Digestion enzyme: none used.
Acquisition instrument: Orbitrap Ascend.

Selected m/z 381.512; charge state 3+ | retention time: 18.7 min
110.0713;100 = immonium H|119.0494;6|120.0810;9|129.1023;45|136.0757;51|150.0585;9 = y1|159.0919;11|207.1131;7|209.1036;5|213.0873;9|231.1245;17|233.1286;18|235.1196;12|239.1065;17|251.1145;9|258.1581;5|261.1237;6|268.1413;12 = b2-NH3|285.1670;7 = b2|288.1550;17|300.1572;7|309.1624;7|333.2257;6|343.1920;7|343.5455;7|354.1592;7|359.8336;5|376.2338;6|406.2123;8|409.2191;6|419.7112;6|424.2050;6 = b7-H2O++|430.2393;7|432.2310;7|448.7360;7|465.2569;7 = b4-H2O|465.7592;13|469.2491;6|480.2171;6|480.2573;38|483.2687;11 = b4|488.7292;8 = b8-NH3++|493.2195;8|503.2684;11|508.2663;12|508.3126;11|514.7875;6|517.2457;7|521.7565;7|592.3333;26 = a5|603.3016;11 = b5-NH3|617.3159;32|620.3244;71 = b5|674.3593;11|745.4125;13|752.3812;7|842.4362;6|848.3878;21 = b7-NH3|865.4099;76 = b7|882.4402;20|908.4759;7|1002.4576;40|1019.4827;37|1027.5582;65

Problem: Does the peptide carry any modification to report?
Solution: No, none to report.

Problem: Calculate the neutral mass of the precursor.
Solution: Using (m/z − 1.00728) × 3, the mass is 1141.514 Da.

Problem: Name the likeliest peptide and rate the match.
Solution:
* QRPTHMNQM - 99%

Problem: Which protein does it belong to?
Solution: Tyrosine-protein kinase JAK2 (JAK2, O60674), residues 527 to 535.

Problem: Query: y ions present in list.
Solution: y1.